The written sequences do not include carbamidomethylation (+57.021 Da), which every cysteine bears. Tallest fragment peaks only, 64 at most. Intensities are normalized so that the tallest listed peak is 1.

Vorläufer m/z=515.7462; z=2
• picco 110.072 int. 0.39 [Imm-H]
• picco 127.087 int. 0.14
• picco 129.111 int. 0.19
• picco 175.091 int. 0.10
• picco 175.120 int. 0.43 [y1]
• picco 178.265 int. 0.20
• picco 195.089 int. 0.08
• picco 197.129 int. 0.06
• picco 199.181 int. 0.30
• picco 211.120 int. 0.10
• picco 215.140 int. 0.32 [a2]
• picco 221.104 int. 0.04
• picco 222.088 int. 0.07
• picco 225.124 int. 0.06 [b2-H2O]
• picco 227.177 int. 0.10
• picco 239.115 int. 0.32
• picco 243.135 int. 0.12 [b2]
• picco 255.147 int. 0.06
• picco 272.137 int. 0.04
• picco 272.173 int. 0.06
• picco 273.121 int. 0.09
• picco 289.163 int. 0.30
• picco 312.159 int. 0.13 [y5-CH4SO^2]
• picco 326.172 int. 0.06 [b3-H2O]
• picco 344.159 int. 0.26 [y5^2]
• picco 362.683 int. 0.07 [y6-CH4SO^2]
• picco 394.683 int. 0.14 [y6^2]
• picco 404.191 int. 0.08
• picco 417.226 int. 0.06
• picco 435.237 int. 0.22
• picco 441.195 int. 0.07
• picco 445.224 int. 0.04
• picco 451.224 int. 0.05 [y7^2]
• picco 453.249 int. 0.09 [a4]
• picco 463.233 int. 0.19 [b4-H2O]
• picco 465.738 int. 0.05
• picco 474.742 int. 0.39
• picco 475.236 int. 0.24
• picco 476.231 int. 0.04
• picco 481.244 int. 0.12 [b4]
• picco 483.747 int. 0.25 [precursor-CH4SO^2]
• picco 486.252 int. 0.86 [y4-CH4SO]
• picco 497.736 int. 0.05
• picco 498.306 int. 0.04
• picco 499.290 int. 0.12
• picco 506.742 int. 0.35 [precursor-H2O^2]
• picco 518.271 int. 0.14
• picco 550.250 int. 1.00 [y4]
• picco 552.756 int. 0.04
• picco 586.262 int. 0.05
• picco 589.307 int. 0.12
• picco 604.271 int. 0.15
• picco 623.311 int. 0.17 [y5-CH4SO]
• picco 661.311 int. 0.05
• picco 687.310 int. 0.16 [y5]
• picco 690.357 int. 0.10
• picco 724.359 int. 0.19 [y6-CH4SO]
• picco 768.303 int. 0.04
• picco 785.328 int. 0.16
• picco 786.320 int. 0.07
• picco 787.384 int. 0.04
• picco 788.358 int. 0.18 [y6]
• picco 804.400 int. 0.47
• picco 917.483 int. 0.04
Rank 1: ELTHPMM(ox)R
Estimated confidence: 0.50
Alternatives: ELTHPM(ox)MR 0.45
These differ only in where the modification sits.
Taxon: Rhizobium etli
Observed mass: 1029.478 Da

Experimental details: The sample is from Rhizobium etli CFN 42. The proteins had been digested by trypsin. Instrument: LTQ; fragmentation: HCD.